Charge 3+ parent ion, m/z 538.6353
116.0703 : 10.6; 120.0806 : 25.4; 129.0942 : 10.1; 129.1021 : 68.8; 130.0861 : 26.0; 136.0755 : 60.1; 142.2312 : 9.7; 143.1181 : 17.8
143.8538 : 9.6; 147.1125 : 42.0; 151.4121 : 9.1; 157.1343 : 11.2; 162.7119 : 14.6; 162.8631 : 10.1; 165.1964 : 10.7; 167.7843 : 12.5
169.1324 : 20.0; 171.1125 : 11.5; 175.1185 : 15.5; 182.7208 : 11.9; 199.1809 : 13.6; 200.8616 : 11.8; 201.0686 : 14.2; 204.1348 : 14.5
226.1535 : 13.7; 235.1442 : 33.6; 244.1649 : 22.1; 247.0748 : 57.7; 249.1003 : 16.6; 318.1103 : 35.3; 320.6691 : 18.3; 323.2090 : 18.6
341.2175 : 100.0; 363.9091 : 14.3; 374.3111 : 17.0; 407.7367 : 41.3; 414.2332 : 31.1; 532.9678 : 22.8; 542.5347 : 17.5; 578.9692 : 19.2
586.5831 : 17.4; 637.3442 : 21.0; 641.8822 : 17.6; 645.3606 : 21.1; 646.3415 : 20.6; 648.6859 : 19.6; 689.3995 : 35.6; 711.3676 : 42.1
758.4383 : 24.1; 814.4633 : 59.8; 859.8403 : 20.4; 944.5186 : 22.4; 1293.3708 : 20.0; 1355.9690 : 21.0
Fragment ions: y1 (147.1125), y2 (244.1649), y3 (341.2175), y3(2+) (171.1125), y6 (689.3995), b4 (414.2332), b6(2+) (320.6691), b7 (711.3676), b12(2+) (637.3442), y1-H2O (129.1021), y1-NH3 (130.0861), y2-H2O (226.1535), y3-H2O (323.2090), immonium Y (136.0755)
Possible identities: {"KGLDPEALTGKYPPK": "99%"}
Modified residues: none; Cleavages seen: 7 of 14; Protein's organism: Diaphorina citri

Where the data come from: This sample is of Diaphorina citri origin. Whole psyllids cryoground, TCA/acetone precipitation, urea/TEAB resuspension, DTT reduction, MMTS alkylation, trypsin digestion, MCX SPE cleanup; LC-MS/MS on a Q Exactive. Digestion protease: trypsin. Instrument for these spectra: Q Exactive.